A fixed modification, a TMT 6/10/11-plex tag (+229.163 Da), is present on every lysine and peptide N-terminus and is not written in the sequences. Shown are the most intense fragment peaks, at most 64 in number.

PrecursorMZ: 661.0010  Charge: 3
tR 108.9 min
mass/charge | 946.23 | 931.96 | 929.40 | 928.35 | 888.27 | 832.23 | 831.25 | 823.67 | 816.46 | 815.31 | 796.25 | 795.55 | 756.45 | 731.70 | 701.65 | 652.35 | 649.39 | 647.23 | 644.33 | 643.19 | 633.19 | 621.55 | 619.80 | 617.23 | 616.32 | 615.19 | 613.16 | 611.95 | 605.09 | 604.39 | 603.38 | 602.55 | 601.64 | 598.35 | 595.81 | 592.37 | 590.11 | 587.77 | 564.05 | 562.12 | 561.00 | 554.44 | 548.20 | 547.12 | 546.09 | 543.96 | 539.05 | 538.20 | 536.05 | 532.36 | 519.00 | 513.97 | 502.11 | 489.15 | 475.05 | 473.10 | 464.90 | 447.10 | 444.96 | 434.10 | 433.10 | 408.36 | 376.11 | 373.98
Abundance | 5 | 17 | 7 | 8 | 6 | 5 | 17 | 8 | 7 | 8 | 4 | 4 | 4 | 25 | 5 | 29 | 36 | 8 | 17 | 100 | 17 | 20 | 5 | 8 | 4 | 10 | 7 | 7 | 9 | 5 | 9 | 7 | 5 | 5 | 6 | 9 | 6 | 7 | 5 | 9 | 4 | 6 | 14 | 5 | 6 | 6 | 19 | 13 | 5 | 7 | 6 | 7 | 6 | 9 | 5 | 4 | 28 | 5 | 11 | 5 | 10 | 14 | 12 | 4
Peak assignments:
y6: 649.39
b11++: 731.70
b13++: 831.25
b15++: 931.96
b8++: 538.20
b7: 928.35
Putative peptide: AQLAMALFEQEQANST [probable]
Chemical formula: C82[13C]4H138N21[15N]O29S | Calculated monoisotopic mass: 1979.9825 Da | Share of listed intensity explained: 17% | Bond coverage: 6 of 15 | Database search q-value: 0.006 | Source protein: Chondroitin sulfate glucuronyltransferase (CHPF2, Q9P2E5) | Species: Homo sapiens | Order not shown by the fragments: A1-L7, E9-Q10, Q12-A13, N14-S15

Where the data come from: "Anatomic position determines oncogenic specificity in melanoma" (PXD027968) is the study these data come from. The sample was prepared from Homo sapiens. The sample: strain: WM3918; material: melanoma cells; genotype: CRKL overexpression; extract: anti-V5 immunoprecipitation; multiplexed groups: V5-tagged CRKL bait (6 replicates) and untagged CRKL control (5 replicates). Cleaved with trypsin. Setup: Orbitrap Fusion Lumos, CID. Expect fragment mass errors of up to 0.5 m/z.